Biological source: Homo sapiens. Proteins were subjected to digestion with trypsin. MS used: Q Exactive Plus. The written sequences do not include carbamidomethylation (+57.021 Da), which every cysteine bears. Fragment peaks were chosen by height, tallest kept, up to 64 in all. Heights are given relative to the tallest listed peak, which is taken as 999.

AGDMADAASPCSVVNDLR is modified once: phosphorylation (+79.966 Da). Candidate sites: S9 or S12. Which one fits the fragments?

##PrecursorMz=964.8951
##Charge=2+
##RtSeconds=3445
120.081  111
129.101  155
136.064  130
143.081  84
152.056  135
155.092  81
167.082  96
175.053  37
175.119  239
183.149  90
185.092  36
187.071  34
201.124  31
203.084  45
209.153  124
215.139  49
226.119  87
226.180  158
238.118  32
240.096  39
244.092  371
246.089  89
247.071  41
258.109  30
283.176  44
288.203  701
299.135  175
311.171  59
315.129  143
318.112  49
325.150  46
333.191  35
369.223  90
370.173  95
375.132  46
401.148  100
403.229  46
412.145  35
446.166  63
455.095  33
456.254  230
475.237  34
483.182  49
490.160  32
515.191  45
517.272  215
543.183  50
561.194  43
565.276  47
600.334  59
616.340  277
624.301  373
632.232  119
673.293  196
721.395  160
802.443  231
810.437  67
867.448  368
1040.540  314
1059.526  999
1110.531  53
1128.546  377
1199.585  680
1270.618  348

It is S9, and not S12, that fits y7 at 802.443 and y9 at 1059.526. Assigned site S9: AGDMADAAS(+79.97)PCSVVNDLR.

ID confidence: near certain, 99%
Assigned peaks: y9 = 1059.526 | y2 = 288.203 | y11-H3PO4 = 1199.585 | y10-H3PO4 = 1128.546 | b3 = 244.092 | y12-H3PO4 = 1270.618 | y5 = 616.340 | y1 = 175.119 | y7 = 802.443 | y4 = 517.272 | b7 = 632.232 | AA internal = 143.081 | b5 = 446.166 | b6-H2O = 543.183 | DMA internal = 318.112 | y3 = 403.229 | b4 = 375.132 | MA internal = 203.084 | b6 = 561.194 | AD internal = 187.071 | ADA internal = 258.109